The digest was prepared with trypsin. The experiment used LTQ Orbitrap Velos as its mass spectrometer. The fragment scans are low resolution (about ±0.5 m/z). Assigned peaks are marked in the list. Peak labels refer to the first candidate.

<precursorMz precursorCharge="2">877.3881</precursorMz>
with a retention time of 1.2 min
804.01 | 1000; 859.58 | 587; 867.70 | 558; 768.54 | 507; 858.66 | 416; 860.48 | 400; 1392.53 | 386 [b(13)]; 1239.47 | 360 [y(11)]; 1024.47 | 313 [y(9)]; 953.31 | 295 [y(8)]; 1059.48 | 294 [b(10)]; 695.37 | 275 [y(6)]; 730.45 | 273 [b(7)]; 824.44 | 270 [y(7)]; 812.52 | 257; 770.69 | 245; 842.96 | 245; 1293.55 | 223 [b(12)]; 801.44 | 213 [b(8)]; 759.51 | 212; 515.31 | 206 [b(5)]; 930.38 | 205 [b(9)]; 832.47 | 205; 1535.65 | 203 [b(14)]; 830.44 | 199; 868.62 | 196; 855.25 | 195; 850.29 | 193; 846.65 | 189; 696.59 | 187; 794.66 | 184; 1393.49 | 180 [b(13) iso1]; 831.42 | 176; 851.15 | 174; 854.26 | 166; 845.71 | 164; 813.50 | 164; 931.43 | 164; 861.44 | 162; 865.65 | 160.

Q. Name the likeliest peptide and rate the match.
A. SQDLASQAEESFVE[Methyl]AE [high]

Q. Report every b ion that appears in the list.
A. b5, b7, b8, b9, b10, b12, b13 and b14.